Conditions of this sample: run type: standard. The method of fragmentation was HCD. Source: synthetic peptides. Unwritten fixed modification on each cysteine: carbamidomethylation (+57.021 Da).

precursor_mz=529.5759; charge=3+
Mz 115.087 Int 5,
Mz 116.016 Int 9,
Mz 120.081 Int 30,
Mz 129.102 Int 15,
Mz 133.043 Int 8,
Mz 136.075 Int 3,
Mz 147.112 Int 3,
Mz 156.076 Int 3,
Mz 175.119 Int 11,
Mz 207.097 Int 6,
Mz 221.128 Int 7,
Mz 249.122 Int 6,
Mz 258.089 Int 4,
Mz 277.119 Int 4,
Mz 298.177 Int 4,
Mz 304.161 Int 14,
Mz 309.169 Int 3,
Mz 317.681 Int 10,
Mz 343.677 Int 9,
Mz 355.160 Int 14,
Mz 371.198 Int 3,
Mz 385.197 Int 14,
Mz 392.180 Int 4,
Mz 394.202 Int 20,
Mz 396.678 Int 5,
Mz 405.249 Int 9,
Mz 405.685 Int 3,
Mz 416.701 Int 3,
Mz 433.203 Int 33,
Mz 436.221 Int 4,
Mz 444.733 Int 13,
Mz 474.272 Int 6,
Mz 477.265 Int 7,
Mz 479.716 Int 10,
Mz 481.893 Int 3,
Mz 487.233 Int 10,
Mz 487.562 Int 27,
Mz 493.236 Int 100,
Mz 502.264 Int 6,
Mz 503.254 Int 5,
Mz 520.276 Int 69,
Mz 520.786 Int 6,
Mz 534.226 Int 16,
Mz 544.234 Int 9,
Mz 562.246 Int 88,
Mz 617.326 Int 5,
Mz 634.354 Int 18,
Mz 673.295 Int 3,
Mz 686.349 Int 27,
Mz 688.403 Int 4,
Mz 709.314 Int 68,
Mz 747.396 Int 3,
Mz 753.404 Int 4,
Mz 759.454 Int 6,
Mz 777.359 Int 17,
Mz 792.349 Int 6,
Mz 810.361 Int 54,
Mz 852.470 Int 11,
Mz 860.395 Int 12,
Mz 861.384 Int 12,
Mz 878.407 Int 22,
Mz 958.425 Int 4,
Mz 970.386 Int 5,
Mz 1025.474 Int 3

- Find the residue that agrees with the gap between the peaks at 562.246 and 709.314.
  Between the peaks lies a gap of 147.068, matching phenylalanine (F), for which the residue mass is 147.068.

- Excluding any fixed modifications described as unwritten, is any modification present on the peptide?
  No modifications to list.

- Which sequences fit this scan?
  KYLDPCTFEEER
Chance of being right: 99%

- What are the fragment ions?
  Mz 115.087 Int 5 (n/a),
Mz 116.016 Int 9 (n/a),
Mz 120.081 Int 30 (Imm-F),
Mz 129.102 Int 15 (n/a),
Mz 133.043 Int 8 (Imm-C(cam)),
Mz 136.075 Int 3 (Imm-Y),
Mz 147.112 Int 3 (n/a),
Mz 156.076 Int 3 (n/a),
Mz 175.119 Int 11 (y1),
Mz 207.097 Int 6 (n/a),
Mz 221.128 Int 7 (internal TF-CO),
Mz 249.122 Int 6 (internal TF),
Mz 258.089 Int 4 (internal PC),
Mz 277.119 Int 4 (internal FE),
Mz 298.177 Int 4 (n/a),
Mz 304.161 Int 14 (y2),
Mz 309.169 Int 3 (b5²⁺),
Mz 317.681 Int 10 (n/a),
Mz 343.677 Int 9 (n/a),
Mz 355.160 Int 14 (y5²⁺),
Mz 371.198 Int 3 (n/a),
Mz 385.197 Int 14 (n/a),
Mz 392.180 Int 4 (internal YLD),
Mz 394.202 Int 20 (n/a),
Mz 396.678 Int 5 (y6-H2O²⁺),
Mz 405.249 Int 9 (b3),
Mz 405.685 Int 3 (y6²⁺),
Mz 416.701 Int 3 (n/a),
Mz 433.203 Int 33 (y3),
Mz 436.221 Int 4 (n/a),
Mz 444.733 Int 13 (n/a),
Mz 474.272 Int 6 (n/a),
Mz 477.265 Int 7 (n/a),
Mz 479.716 Int 10 (n/a),
Mz 481.893 Int 3 (n/a),
Mz 487.233 Int 10 (n/a),
Mz 487.562 Int 27 (n/a),
Mz 493.236 Int 100 (n/a),
Mz 502.264 Int 6 (b4-H2O),
Mz 503.254 Int 5 (b4-NH3),
Mz 520.276 Int 69 (b4),
Mz 520.786 Int 6 (n/a),
Mz 534.226 Int 16 (y8²⁺),
Mz 544.234 Int 9 (y4-H2O),
Mz 562.246 Int 88 (y4),
Mz 617.326 Int 5 (b5),
Mz 634.354 Int 18 (n/a),
Mz 673.295 Int 3 (n/a),
Mz 686.349 Int 27 (n/a),
Mz 688.403 Int 4 (n/a),
Mz 709.314 Int 68 (y5),
Mz 747.396 Int 3 (n/a),
Mz 753.404 Int 4 (n/a),
Mz 759.454 Int 6 (n/a),
Mz 777.359 Int 17 (b6),
Mz 792.349 Int 6 (y6-H2O),
Mz 810.361 Int 54 (y6),
Mz 852.470 Int 11 (n/a),
Mz 860.395 Int 12 (b7-H2O),
Mz 861.384 Int 12 (b7-NH3),
Mz 878.407 Int 22 (b7),
Mz 958.425 Int 4 (n/a),
Mz 970.386 Int 5 (y7),
Mz 1025.474 Int 3 (b8)

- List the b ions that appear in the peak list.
  b3, b4, b5, b6, b7 and b8.

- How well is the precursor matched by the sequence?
  Against the calculated m/z of 529.5767, the error is -1.5 ppm.

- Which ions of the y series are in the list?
  y1, y2, y3, y4, y5, y6, y7 and y8.

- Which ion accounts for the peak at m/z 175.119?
  m/z 175.119, ion y1, the last residue (R), charge 1+.